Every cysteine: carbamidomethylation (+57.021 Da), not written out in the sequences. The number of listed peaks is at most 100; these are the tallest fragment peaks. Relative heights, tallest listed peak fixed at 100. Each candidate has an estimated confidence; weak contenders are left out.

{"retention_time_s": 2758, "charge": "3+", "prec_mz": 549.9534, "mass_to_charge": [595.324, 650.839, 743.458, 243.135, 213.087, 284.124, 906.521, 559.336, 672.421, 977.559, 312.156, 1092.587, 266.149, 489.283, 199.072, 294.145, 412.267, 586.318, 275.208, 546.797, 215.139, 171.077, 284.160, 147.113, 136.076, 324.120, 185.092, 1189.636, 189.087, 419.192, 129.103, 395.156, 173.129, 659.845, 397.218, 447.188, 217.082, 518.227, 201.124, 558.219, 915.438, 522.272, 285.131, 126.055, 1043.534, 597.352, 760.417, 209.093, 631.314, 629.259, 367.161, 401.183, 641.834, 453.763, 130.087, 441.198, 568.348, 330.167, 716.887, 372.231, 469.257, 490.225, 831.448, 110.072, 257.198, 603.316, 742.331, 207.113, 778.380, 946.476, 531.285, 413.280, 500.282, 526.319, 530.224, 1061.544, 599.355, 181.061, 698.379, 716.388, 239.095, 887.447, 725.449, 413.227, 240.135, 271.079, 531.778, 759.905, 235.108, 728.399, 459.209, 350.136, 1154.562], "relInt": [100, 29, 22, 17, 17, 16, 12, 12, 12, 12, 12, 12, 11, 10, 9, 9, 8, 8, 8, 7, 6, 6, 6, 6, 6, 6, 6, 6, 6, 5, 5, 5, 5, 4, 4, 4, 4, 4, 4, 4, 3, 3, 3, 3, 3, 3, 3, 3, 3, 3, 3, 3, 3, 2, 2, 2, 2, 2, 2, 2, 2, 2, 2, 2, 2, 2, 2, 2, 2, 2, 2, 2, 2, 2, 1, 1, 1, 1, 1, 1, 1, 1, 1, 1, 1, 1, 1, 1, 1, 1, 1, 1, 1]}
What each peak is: 147.113 = y1 +K, 275.208 = y2 +K, 412.267 = y3 +H, 559.336 = y4 +F, 672.421 = y5 +L, 743.458 = y6 +A, 372.231 = y6(2+), 906.521 = y7 +Y, 453.763 = y7(2+), 977.559 = y8 +A, 489.283 = y8(2+), 1092.587 = y9 +D, 546.797 = y9(2+), 1189.636 = y10 +P, 595.324 = y10(2+), 659.845 = y11(2+) +E, 716.388 = y12(2+) +L, 759.905 = y13(2+) +S, 217.082 = b2 +ES, 330.167 = b3 +L, 459.209 = b4 +E, 742.331 = b7 +PDA, 129.103 = y1-18, 130.087 = y1-17, 257.198 = y2-18, 586.318 = y10-18(2+), 650.839 = y11-18(2+), 199.072 = b2-18, 312.156 = b3-18, 441.198 = b4-18, 189.087 = a2, 173.129 = int. SL-28, 185.092 = int. PD-28, 201.124 = int. SL, 207.113 = int. AY-28, 213.087 = int. PD, 215.139 = int. LE-28, 235.108 = int. AY, 243.135 = int. LE, 284.124 = int. PDA, 350.136 = int. DAY, 447.188 = int. PDAY, 469.257 = int. ALFH, 518.227 = int. PDAYA, 631.314 = int. PDAYAL, 110.072 = imm. H, 136.076 = imm. Y, 716.887 = y12(2+)+i
Possible identities:
- ESLEPDAYALFHKK - 99%
PTMs: none
Formula: C76H114N18O23
Theoretical neutral mass: 1646.8304 Da
Error: +4.8 ppm
Bond coverage: 13 of 13
Order taken from the database: none

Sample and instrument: Organism: Homo sapiens. Protease: trypsin. Fragmentation | HCD.